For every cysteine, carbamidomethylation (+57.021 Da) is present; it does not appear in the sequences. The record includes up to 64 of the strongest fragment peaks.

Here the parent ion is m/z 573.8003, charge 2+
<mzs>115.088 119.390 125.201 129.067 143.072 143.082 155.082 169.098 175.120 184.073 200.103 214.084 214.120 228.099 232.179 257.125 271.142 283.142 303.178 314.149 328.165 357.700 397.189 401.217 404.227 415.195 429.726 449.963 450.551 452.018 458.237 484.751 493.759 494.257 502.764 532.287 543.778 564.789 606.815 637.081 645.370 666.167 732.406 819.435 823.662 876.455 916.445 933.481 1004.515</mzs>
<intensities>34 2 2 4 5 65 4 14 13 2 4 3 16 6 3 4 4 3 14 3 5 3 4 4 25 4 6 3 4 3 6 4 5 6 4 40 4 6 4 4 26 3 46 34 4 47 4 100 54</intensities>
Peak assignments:
115.09 → a2
129.07 → AG internal
143.08 → b2
175.12 → y1
200.10 → AAG internal
214.12 → b3
257.13 → AAGG internal
271.14 → b4
303.18 → y2
328.17 → b5
357.70 → y6-H2O²⁺
397.19 → b6-H2O
401.22 → y7-H2O²⁺
404.23 → y3
415.20 → b6
429.73 → y8-H2O²⁺
458.24 → y9-H2O²⁺
493.76 → y10-H2O²⁺
494.26 → y10-H2O²⁺ 13C
502.76 → y10²⁺
532.29 → y4
564.79 → precursor-H2O²⁺
645.37 → y5
732.41 → y6
819.44 → y7
876.46 → y8
916.45 → y9-NH3
933.48 → y9
1004.52 → y10
Rank 1: AAAGGSSLQTQR
Assignment confidence: almost certain, 99%
Chemical formula: C45H79N17O18
Share of listed intensity explained: 88%
Protein's organism: Homo sapiens
Measured neutral mass: 1145.586 Da
Order not fixed by the main ion series: none

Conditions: The sample was prepared from Homo sapiens. The experiment used HCD for fragmentation.